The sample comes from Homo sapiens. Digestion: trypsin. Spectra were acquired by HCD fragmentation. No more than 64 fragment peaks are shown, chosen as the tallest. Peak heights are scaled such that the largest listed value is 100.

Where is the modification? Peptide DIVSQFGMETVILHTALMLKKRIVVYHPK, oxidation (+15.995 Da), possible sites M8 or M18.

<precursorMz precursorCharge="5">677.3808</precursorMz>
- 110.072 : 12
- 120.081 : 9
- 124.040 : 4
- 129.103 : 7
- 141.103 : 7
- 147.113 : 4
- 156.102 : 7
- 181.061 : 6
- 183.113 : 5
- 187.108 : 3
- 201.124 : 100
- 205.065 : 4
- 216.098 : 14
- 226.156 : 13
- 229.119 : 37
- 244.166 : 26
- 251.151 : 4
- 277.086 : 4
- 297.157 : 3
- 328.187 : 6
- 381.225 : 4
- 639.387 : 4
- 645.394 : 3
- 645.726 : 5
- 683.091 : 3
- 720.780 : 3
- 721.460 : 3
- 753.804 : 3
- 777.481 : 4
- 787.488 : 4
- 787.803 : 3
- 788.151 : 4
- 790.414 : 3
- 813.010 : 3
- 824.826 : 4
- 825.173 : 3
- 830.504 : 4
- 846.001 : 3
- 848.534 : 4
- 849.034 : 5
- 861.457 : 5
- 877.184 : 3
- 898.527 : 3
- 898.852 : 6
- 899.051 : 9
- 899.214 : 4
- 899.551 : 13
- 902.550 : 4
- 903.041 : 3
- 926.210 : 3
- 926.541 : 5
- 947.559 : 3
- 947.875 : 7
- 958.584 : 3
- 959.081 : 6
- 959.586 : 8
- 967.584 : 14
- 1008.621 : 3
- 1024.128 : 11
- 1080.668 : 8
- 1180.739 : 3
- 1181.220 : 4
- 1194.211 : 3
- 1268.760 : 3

Compatible with y15²⁺ at 899.051, y16²⁺ at 967.584 and y17²⁺ at 1024.128: M8. Not compatible: M18. DIVSQFGM(+15.99)ETVILHTALMLKKRIVVYHPK, with M8 as the site.

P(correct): 0.99
Peak identities: 147.11 [y1]; 244.17 [y2]; 381.23 [y3]; 813.01 [y13²⁺]; 848.53 [y14²⁺]; 899.05 [y15²⁺]; 967.58 [y16²⁺]; 645.39 [y16³⁺]; 1024.13 [y17²⁺]; 683.09 [y17³⁺]; 1080.67 [y18²⁺]; 720.78 [y18³⁺]; 753.80 [y19³⁺]; 1180.74 [y20²⁺]; 787.49 [y20³⁺]; 830.50 [y21³⁺]; 898.53 [y23³⁺]; 229.12 [b2]; 328.19 [b3]; 129.10 [y1-H2O]; 226.16 [y2-H2O]; 958.58 [y16-H2O²⁺]; 959.08 [y16-NH3²⁺]; 201.12 [a2]; 187.11 [int(VS)]; 205.07 [int(GM(+15.99))]; 216.10 [int(SQ)]; 251.15 [int(LH)]; 277.09 [int(M(+15.99)E)]; 110.07 [H immonium]; 120.08 [F immonium]; 645.73 [y16³⁺ iso1]; 849.03 [y14²⁺ iso1]; 899.55 [y15²⁺ iso1]; 959.59 [y16-NH3²⁺ iso1]